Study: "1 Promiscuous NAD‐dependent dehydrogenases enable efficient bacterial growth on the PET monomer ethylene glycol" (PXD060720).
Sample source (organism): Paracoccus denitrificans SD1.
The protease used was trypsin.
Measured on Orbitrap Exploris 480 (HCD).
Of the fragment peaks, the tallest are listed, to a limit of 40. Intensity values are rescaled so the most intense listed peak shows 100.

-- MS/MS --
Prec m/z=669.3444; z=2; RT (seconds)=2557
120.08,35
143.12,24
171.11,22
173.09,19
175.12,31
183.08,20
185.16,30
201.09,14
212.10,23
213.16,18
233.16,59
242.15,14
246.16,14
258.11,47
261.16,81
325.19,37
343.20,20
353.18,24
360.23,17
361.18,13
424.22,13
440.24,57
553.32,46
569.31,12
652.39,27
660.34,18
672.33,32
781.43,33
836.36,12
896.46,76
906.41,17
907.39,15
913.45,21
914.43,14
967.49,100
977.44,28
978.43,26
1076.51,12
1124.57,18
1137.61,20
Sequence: EAGLADEVIGHAR (secure)
Monoisotopic mass: 1336.6735 Da
Explained intensity: 58%
Cleavages seen: 10 of 12
Taxon: Paracoccus denitrificans
Measured neutral mass: 1336.674 Da
Explained peaks: [(143.12, "int(GL-28)"), (171.11, "int(GL)"), (173.09, "a2"), (175.12, "y1"), (183.08, "b2-18"), (185.16, "int(VI-28)"), (201.09, "b2"), (213.16, "int(VI)"), (242.15, "int(AGL)"), (246.16, "y2"), (258.11, "b3"), (353.18, "b4-18"), (424.22, "b5-18"), (440.24, "y4"), (553.32, "y5"), (569.31, "y11^2+"), (652.39, "y6"), (660.34, "precursor-18^2+"), (781.43, "y7"), (896.46, "y8"), (967.49, "y9"), (1137.61, "y11")]